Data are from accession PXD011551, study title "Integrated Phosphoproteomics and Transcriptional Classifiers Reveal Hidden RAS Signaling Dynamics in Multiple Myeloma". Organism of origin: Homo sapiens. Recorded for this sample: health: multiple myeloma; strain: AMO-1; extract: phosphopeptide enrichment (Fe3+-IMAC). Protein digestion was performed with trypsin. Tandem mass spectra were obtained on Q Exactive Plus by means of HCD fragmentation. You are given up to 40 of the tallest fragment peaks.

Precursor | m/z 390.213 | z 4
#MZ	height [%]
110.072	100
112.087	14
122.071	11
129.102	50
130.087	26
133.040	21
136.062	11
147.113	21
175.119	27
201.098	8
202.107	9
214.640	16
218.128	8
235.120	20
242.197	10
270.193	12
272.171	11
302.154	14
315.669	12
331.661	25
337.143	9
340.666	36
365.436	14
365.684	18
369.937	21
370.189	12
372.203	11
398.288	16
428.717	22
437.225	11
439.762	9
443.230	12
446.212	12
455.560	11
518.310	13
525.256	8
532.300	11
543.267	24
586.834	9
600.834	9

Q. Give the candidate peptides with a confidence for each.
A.
1. RLKS[+79.9663]DERPVHIK (near certain)

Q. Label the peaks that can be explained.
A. 110.072 H immonium; 112.087 R-NH3 immonium; 129.102 y1-H2O; 130.087 y1-NH3; 147.113 y1; 242.197 a2; 270.193 b2; 398.288 b3; 439.762 y7 2+; 532.300 b9-H3PO4 2+; 600.834 b10-H3PO4 2+

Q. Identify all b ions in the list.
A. b2 and b3.

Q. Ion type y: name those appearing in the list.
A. y1 and y7.

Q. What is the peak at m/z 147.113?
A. m/z 147.113, ion y1, the last residue (K), charge 1+.

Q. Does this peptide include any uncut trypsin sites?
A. Missed cleavages: 2; C-terminal to R1 and K3.